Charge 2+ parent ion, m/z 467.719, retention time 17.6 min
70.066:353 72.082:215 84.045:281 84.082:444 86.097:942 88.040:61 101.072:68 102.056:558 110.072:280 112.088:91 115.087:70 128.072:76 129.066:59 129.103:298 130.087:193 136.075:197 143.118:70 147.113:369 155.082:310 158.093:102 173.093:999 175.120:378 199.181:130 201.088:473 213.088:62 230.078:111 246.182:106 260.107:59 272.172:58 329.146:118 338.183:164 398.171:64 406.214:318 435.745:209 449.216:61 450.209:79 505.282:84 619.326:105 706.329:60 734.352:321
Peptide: AEDNVC(+57.02)VK - firm
Chemical formula: C37H63N11O15S | Explained intensity: 55% | Backbone bonds with an ion: 6 of 7 | Species: Homo sapiens
Fragment ions: {"y1 +K": 147.113, "y2 +V": 246.182, "y3 +C(+57.02)": 406.214, "y4 +V": 505.282, "y5 +N": 619.326, "y6 +D": 734.352, "b2 +AE": 201.088, "y1-H2O": 129.103, "y1-NH3": 130.087, "a2": 173.093, "internal DNV": 329.146, "immonium V": 72.082, "immonium E-H2O": 84.045, "immonium K-NH3": 84.082, "immonium D": 88.040, "immonium E": 102.056}

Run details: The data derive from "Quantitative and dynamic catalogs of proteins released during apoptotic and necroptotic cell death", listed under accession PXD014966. The biological material was derived from Homo sapiens. Sample details: time: 7 h; method: label-free. Protease used: trypsin. Fragmentation = HCD.